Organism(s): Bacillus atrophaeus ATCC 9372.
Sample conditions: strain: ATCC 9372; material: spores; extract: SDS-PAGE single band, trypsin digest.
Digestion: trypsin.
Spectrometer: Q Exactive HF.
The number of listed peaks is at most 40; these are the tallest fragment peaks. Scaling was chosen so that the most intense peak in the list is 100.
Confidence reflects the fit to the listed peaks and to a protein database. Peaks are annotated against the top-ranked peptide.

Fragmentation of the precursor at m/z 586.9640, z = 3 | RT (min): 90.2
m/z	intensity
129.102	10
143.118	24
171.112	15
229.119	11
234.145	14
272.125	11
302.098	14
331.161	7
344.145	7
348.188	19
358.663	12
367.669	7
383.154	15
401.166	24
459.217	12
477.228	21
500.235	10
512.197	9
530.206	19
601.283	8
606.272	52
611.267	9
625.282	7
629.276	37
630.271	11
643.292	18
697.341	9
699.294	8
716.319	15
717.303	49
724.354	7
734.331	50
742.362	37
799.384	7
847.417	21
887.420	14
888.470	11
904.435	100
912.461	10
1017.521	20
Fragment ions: 129.102: a(2) | 143.118: IG-CO internal | 171.112: IG internal | 229.119: EV internal | 234.145: y(2) | 272.125: b(3) | 302.098: GDE internal | 331.161: y(3)-NH3 | 344.145: DEV internal | 348.188: y(3) | 358.663: y(6)-H2O++ | 367.669: y(6)++ | 383.154: b(4)-H2O | 401.166: b(4) | 459.217: y(4)-H2O | 477.228: y(4) | 500.235: b(5) | 601.283: a(6) | 606.272: y(5) | 611.267: b(6)-H2O | 629.276: b(6) | 716.319: y(6)-H2O | 717.303: y(6)-NH3 | 724.354: b(7)-H2O | 734.331: y(6) | 742.362: b(7) | 847.417: y(7) | 904.435: y(8) | 912.461: b(9) | 1017.521: y(9)
Peptide candidates:
- VGDEVEIIGLQEENSK	99%
Modified residues: none
Molecular formula: C74H123N19O30
Calculated monoisotopic mass: 1757.8683 Da
Mass error: +1.0 ppm
Share of listed intensity explained: 85%
Bond coverage: 12 of 15
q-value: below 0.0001
Protein: Elongation factor Tu (tuf, A0ABN3ZL50)
Position in protein: 240-255
Taxon: Bacillus atrophaeus
Precursor neutral mass: 1757.870 Da
Residues whose order the peaks leave open: V1-D3, S15-K16